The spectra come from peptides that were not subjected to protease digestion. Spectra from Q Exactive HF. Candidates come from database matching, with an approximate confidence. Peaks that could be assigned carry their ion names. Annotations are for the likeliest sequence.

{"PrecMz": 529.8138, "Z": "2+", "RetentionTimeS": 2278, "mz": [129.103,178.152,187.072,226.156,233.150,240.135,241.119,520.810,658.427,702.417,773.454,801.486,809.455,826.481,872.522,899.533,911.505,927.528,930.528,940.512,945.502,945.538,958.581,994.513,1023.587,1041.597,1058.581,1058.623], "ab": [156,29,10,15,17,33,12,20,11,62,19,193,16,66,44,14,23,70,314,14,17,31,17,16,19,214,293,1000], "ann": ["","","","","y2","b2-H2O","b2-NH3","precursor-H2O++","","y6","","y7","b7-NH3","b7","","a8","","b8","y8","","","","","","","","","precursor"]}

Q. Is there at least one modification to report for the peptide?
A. No modifications to list.

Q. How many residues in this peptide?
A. The peptide has 9 residues.

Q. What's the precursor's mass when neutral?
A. Mass (neutral) 1057.613 Da, computed as (m/z − 1.00728) × 2.

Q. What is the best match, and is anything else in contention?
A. {"KEVARLETL": 0.99}

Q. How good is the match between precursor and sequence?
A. The m/z should be 529.8139 in theory, so the error is -0.1 ppm.

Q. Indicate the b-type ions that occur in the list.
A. b7 and b8.